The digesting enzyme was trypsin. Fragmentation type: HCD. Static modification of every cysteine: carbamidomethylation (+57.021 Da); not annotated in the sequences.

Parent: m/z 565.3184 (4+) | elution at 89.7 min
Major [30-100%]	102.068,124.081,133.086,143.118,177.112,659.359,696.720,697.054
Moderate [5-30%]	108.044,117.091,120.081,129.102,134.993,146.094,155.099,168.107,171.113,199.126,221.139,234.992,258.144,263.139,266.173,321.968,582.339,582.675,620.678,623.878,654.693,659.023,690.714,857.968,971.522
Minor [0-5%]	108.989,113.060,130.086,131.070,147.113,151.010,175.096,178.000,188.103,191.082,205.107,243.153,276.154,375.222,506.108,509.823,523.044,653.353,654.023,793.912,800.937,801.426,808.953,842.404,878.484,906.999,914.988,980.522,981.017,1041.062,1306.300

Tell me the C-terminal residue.
Lysine [K].

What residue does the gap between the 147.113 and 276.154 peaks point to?
Gap: 129.041 | Match: glutamate (E) | Residue mass: 129.043

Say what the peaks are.
147.11 (y1 +K) | 276.15 (y2 +E) | 375.22 (y3 +V) | 509.82 (y8++) | 623.88 (y10++ +LD) | 582.34 (y14+++) | 620.68 (y15+++ +D) | 659.02 (y16+++ +D) | 696.72 (y17+++ +L) | 171.11 (b2 +GL) | 878.48 (b15++) | 129.10 (y1-H2O) | 130.09 (y1-NH3) | 258.14 (y2-H2O) | 143.12 (a2) | 120.08 (imm F) | 582.68 (y14+++ iso1) | 659.36 (y16+++ iso1) | 697.05 (y17+++ iso1)

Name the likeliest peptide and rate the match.
GLLDDLRNDLDRLFVKVEK
Assignment confidence: 0.99